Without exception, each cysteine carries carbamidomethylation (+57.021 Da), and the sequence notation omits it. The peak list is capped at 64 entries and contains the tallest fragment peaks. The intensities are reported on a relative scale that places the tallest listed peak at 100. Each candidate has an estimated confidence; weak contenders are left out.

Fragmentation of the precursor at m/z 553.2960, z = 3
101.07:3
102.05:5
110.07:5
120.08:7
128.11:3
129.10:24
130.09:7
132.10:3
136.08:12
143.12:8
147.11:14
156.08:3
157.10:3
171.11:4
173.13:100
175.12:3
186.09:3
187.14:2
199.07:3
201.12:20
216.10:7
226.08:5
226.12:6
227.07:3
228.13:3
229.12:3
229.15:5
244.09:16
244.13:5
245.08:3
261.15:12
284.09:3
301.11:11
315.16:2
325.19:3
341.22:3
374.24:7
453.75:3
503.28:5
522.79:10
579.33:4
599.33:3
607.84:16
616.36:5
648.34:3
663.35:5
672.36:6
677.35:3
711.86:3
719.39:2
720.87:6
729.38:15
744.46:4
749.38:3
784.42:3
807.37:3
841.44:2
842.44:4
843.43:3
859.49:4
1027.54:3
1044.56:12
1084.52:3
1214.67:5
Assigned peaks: a2 at 173.13; y1-H2O at 129.10; b2 at 201.12; y11 2+ at 607.84; int NE at 244.09; y13 2+ at 729.38; y1 at 147.11; y9 at 1044.56; y2 at 261.15; int NEG at 301.11; y9 2+ at 522.79; int GL-CO at 143.12; y3 at 374.24; y1-NH3 at 130.09; int NE-CO at 216.10; y13-NH3 2+ at 720.87; y12 2+ at 672.36; E immonium at 102.05; y2-NH3 at 244.13; y4 at 503.28; y12-H2O 2+ at 663.35; y11 at 1214.67; y5 at 616.36; int NE-H2O at 226.08; int GL at 171.11; y6 at 744.46; y10 2+ at 579.33; int LN at 228.13; Q immonium at 101.07; y5-NH3 at 599.33; y9-NH3 at 1027.54; int GQ at 186.09; b3 at 315.16
Sequence: SLNEGLGQDKLELNK (confidence 99%)
Monoisotopic mass: 1656.8683 Da; Precursor error: -1.3 ppm; Intensity explained: 76%; Bond coverage: 11 of 14; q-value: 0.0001; Protein match: Rootletin-like isoform X1 (LOC116290534, A0A6P8HCS5); Location: 789-803; Neutral mass: 1656.866 Da; Cleavage: one end was not made by the enzyme; Residues whose order the peaks leave open: S1-L2, G7-D9

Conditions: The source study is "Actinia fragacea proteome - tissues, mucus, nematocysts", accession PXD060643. The biological material was derived from Actinia fragacea. The sample: extract: SDT buffer protein extract, trypsin digest. Digestion: trypsin. Note that the data were acquired on Q Exactive HF with HCD fragmentation.